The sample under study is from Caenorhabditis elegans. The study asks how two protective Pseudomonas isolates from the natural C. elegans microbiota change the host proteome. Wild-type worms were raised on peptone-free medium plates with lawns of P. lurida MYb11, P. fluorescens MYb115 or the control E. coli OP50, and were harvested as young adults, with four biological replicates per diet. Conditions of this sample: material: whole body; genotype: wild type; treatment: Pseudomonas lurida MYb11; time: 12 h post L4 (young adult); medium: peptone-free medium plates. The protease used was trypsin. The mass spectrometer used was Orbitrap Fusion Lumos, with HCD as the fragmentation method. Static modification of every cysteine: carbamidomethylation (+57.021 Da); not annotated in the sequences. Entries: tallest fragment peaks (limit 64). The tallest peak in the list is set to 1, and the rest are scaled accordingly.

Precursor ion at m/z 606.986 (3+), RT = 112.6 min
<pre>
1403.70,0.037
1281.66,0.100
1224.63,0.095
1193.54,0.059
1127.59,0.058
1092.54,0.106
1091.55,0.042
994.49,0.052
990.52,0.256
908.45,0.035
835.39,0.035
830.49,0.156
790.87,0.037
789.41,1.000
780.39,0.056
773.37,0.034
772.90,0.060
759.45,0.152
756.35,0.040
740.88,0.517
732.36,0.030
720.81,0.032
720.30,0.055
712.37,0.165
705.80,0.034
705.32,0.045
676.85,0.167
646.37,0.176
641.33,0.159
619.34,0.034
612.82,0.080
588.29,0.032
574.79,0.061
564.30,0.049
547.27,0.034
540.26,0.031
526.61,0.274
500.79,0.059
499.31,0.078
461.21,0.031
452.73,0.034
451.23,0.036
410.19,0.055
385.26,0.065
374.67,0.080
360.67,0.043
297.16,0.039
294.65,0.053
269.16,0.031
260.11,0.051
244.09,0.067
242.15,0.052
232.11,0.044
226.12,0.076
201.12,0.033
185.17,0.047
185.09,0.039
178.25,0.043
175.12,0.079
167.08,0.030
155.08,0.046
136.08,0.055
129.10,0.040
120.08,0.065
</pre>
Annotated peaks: 175.12 = y(1); 385.26 = y(3); 499.31 = y(4); 646.37 = y(5); 759.45 = y(6); 830.49 = y(7); 990.52 = y(8); 1127.59 = y(9); 564.30 = y(9)²⁺; 1224.63 = y(10); 612.82 = y(10)²⁺; 1281.66 = y(11); 641.33 = y(11)²⁺; 676.85 = y(12)²⁺; 712.37 = y(13)²⁺; 740.88 = y(14)²⁺; 789.41 = y(15)²⁺; 526.61 = y(15)³⁺; 242.15 = b(3); 732.36 = y(14)-NH3²⁺; 155.08 = int. PG; 226.12 = int. PGA; 297.16 = int. PGAA; 451.23 = int. PGAAGP; 120.08 = imm F
Shortlist:
1. AGIPGAAGPHCAIFNPLR, 99%
Modified residues: only the fixed ones
Chemical formula: C81H127N25O21S
Theoretical neutral mass: 1817.9359 Da
Explained intensity: 69%
Bond coverage: 14 of 17
Protein match: Eukaryotic translation initiation factor 3 subunit F (eif-3.F, Q18967)
Location: 154-171
Taxon: Caenorhabditis elegans
Neutral mass: 1817.936 Da
Order not shown by the fragments: A1-I3, P16-L17